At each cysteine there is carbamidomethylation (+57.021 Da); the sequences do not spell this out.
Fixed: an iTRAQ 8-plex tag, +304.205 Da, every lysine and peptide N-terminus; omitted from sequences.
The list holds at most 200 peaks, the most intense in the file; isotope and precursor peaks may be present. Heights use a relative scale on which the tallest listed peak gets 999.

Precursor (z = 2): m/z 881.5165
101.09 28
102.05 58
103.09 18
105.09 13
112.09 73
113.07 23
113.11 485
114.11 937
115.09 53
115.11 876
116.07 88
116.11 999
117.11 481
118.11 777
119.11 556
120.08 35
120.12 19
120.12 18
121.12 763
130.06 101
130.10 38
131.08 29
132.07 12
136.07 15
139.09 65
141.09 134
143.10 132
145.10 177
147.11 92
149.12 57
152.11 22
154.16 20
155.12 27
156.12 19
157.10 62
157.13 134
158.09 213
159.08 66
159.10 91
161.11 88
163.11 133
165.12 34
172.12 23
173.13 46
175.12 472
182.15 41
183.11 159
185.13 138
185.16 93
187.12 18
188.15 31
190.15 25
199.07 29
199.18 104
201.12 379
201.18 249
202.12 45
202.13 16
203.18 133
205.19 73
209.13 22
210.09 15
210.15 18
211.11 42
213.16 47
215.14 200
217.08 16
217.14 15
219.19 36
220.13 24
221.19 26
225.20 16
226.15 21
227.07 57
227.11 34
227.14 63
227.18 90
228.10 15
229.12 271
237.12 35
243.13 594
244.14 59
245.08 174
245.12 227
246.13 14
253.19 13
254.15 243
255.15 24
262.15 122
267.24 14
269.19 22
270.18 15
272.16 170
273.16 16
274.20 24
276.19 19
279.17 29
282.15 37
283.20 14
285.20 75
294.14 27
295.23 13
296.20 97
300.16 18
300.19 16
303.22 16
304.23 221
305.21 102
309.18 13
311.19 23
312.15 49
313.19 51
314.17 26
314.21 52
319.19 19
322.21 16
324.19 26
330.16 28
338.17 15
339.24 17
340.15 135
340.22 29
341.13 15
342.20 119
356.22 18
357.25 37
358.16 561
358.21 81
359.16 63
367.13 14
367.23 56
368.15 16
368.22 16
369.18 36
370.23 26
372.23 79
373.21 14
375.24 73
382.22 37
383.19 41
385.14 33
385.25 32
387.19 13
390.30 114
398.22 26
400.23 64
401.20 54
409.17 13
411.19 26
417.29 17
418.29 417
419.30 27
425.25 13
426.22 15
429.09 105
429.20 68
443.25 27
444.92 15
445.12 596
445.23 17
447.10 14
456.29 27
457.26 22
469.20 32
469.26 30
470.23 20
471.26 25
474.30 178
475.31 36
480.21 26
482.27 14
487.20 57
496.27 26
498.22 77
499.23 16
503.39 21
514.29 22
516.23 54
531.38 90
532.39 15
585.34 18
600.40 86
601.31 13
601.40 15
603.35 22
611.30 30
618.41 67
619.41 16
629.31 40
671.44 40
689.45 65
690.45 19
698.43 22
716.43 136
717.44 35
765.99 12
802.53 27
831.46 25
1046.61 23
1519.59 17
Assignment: LLSALEDLEVLSR - almost certain, 99%
Modified residues: only the fixed ones; Molecular formula: C71[13C]7H136N19[15N]O25; Precursor error: -0.4 ppm; Cleavages seen: 12 of 12; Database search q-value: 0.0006; Protein match: Mediator of RNA polymerase II transcription subunit 4 (Med4, Q561Q8); Residues: 30-42; Order not shown by the fragments: none
Labelled peaks:
102.05 immonium E
112.09 immonium R-NH3
113.11 reporter ion
114.11 reporter ion
115.11 reporter ion
116.11 reporter ion
117.11 reporter ion
118.11 reporter ion
119.11 reporter ion
120.12 reporter ion
121.12 reporter ion
158.09 y1-NH3
175.12 y1
244.14 y2-H2O
245.12 y2-NH3
246.13 y2-NH3 13C
254.15 LSA-H2O internal
255.15 LSA-H2O internal 13C
262.15 y2
272.16 LSA internal
273.16 LSA internal 13C
300.19 VLS internal
305.21 tag ion
314.17 ALE internal
324.19 LEV-H2O internal
340.15 LED-H2O internal
342.20 LEV internal
358.16 LED internal
358.21 y3-NH3
359.16 LED internal 13C
375.24 y3
385.25 LSAL internal
390.30 a1
401.20 SALE internal
418.29 b1
419.30 b1 13C
429.20 ALED internal
456.29 y4-H2O
474.30 y4
475.31 y4 13C
487.20 EDLE internal
503.39 a2
531.38 b2
532.39 b2 13C
585.34 y5-H2O
600.40 b3-H2O
601.40 b3-H2O 13C
603.35 y5
618.41 b3
619.41 b3 13C
671.44 b4-H2O
689.45 b4
690.45 b4 13C
716.43 y6
717.44 y6 13C
802.53 b5
831.46 y7
1046.61 b7

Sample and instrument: In terms of species, the sample is from Rattus rattus. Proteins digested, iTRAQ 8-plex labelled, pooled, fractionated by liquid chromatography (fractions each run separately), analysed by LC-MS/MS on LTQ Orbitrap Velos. Proteins were proteolysed with trypsin. Spectra from LTQ Orbitrap Velos, fragmentation method HCD.